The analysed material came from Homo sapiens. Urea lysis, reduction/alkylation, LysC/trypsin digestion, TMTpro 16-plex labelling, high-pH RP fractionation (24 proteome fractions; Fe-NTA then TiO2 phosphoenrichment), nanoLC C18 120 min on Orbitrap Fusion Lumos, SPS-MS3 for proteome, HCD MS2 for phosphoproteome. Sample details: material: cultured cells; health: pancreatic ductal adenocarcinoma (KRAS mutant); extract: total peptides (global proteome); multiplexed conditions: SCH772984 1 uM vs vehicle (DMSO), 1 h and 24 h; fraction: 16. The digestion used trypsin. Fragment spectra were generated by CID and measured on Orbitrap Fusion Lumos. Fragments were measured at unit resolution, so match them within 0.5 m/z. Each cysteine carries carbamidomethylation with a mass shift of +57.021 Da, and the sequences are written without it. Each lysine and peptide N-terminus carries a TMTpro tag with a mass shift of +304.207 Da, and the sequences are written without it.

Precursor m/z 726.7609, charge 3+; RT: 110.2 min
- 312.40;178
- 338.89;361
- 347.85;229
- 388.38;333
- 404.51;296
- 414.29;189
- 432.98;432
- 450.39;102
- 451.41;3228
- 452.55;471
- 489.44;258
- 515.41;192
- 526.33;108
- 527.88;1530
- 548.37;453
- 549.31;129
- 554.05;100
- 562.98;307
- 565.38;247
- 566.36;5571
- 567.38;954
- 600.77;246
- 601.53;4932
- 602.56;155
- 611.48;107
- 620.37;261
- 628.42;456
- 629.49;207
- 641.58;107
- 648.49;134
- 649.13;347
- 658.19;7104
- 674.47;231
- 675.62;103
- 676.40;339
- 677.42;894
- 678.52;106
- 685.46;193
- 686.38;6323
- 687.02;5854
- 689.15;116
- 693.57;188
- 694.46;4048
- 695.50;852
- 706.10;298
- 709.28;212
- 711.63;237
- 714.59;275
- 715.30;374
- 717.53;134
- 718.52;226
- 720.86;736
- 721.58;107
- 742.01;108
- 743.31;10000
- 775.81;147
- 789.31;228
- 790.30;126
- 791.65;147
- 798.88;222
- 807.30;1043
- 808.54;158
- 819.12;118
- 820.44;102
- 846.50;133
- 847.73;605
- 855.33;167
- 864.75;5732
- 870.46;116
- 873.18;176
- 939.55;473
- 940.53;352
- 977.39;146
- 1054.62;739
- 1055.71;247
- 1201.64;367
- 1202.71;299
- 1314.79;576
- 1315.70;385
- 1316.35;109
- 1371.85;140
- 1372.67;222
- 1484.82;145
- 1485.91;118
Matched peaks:
347.85: y3++
451.41: y1
452.55: y1 13C
489.44: y6++
527.88: b7++
548.37: y2-H2O
549.31: y2-H2O 13C
562.98: y7++
566.36: y2
567.38: y2 13C
601.53: b8++
620.37: y8++
628.42: b3
629.49: b3 13C
658.19: b9++
676.40: y3-H2O
677.42: y3-NH3 or b10-H2O++
686.38: b10++
694.46: y3
695.50: y3 13C
718.52: y10++
743.31: b11++
807.30: b12++
864.75: b13++
939.55: b6
940.53: b6 13C
1054.62: b7
1055.71: b7 13C
1201.64: b8
1202.71: b8 13C
1314.79: b9
1315.70: b9 13C
Peptide call: PILDPVDFLGLQDK
Posterior probability: 0.99
Modifications: only the fixed ones
Formula: C89[13C]14H166N18[15N]4O28
Matched intensity: 78%
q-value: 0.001
From protein: NADPH:adrenodoxin oxidoreductase, mitochondrial (FDXR, P22570)
Organism: Homo sapiens
Neutral mass: 2177.261 Da
Order not shown by the fragments: P1-L3, P5-V6